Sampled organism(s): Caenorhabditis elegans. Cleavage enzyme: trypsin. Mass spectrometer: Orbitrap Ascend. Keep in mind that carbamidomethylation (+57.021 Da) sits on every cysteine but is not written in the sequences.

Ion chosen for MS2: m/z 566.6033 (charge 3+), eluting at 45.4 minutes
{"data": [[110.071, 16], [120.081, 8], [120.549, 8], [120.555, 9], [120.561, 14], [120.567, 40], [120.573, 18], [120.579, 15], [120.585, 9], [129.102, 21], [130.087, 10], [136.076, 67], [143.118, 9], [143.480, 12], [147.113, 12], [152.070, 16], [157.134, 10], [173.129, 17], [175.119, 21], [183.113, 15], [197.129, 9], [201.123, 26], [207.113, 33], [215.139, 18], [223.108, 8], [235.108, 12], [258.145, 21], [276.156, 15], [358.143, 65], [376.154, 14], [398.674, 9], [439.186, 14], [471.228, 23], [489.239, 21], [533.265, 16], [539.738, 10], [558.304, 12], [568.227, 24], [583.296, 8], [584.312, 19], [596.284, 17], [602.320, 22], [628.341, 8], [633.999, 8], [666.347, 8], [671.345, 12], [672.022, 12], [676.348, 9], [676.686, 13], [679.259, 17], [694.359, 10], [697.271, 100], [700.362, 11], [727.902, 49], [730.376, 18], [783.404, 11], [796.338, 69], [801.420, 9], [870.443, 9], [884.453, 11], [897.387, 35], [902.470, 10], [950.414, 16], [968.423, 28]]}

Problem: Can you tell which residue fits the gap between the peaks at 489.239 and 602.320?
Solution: gap=113.081; residue=leucine or isoleucine (L/I); residue mass=113.084

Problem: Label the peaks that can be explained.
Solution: 147.113 is y1, 276.156 is y2, 439.186 is y3, 568.227 is y4, 697.271 is y5, 796.338 is y6, 398.674 is y6^2, 897.387 is y7, 968.423 is y8, 376.154 is b3, 489.239 is b4, 602.320 is b5, 730.376 is b6, 801.420 is b7, 902.470 is b8, 129.102 is y1-H2O, 130.087 is y1-NH3, 258.145 is y2-H2O, 679.259 is y5-H2O, 950.414 is y8-H2O, 539.738 is y9-H2O^2, 596.284 is y10-H2O^2, 358.143 is b3-H2O, 471.228 is b4-H2O, 584.312 is b5-H2O, 783.404 is b7-H2O, 884.453 is b8-H2O, 201.123 is a2

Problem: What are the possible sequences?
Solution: EVM(ox)LLQATVEEM(diox)EK
Est. probability: 90%

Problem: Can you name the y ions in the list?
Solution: y1, y2, y3, y4, y5, y6, y7 and y8.

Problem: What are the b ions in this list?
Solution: b3, b4, b5, b6, b7 and b8.